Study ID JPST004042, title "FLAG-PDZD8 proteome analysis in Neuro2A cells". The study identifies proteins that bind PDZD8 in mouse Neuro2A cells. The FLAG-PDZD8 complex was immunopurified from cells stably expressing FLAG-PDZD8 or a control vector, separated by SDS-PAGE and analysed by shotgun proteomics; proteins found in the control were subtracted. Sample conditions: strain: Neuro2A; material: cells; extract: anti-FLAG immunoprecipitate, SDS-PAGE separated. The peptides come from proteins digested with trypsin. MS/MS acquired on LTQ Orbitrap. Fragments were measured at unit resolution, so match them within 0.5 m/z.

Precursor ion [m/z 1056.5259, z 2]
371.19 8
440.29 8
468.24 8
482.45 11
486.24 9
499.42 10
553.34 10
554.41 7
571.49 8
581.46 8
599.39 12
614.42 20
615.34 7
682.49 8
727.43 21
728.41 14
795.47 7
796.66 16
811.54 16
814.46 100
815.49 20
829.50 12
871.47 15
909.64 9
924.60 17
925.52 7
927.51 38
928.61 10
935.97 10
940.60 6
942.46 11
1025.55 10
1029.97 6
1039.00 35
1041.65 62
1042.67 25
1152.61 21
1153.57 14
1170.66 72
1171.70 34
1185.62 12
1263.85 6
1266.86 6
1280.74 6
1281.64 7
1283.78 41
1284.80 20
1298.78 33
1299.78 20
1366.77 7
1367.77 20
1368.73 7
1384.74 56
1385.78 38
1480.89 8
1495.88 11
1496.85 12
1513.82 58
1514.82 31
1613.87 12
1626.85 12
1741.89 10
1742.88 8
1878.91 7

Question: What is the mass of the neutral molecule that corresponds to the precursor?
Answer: (m/z − 1.00728) × 2 = 2111.037 Da.

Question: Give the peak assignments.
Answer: 468.24 (b5-H2O), 486.24 (b5), 499.42 (y4), 571.49 (a6), 581.46 (b6-H2O), 599.39 (b6), 614.42 (y5), 615.34 (y5 13C), 727.43 (y6), 728.41 (b7), 811.54 (b8-H2O), 814.46 (y7), 815.49 (y7 13C), 829.50 (b8), 871.47 (y15^2+), 909.64 (y8-H2O), 924.60 (b9-H2O), 925.52 (b9-H2O 13C), 927.51 (y8), 928.61 (y8 13C), 935.97 (y16^2+), 942.46 (b9), 1041.65 (y9), 1042.67 (y9 13C), 1152.61 (y10-H2O), 1153.57 (y10-H2O 13C), 1170.66 (y10), 1171.70 (y10 13C), 1185.62 (b11), 1280.74 (b12-H2O), 1281.64 (b12-NH3), 1283.78 (y11), 1284.80 (y11 13C), 1298.78 (b12), 1299.78 (b12 13C), 1366.77 (y12-H2O), 1367.77 (b13-H2O or y12-NH3), 1384.74 (y12), 1480.89 (b14-H2O), 1495.88 (y13-H2O), 1496.85 (y13-NH3), 1513.82 (y13), 1514.82 (y13 13C), 1613.87 (b15), 1626.85 (y14), 1741.89 (y15 or b16), 1878.91 (b17)

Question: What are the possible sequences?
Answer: AGIEDIETLENLSLDQHSK (prob. 0.99)